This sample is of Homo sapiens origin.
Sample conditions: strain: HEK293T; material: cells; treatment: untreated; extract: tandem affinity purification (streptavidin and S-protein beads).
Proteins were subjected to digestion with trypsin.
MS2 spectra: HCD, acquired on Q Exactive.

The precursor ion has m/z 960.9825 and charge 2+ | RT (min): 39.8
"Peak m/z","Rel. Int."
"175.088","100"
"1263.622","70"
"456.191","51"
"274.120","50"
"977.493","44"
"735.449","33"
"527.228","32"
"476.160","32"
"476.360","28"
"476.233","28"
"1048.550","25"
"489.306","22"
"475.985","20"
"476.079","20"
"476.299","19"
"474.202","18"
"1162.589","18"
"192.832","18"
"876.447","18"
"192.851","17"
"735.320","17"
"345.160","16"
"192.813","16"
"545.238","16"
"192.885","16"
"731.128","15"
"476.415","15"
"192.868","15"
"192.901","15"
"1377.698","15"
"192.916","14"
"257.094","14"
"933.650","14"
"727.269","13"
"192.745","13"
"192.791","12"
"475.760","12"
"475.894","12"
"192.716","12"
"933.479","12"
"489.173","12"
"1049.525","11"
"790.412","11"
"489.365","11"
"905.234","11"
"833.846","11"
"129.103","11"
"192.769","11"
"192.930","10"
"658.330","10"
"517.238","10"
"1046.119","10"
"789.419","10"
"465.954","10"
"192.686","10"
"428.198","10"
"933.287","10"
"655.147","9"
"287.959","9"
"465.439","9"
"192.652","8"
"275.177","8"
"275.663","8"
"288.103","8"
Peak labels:
- 789.419: y(8)
- 876.447: y(9) +S
- 977.493: y(10) +T
- 1048.550: y(11) +A
- 1162.589: y(12) +N
- 1263.622: y(13) +T
- 474.202: b(4)
- 545.238: b(5) +A
- 658.330: b(6) +I
- 129.103: y(1)-H2O
- 456.191: b(4)-H2O
- 527.228: b(5)-H2O
- 345.160: int. AAW[+15.9949]
Possible sequences:
1. EAAW[+15.9949]AITNATSGGSAEQIK (prob. 35%)
Neutral mass: 1919.950 Da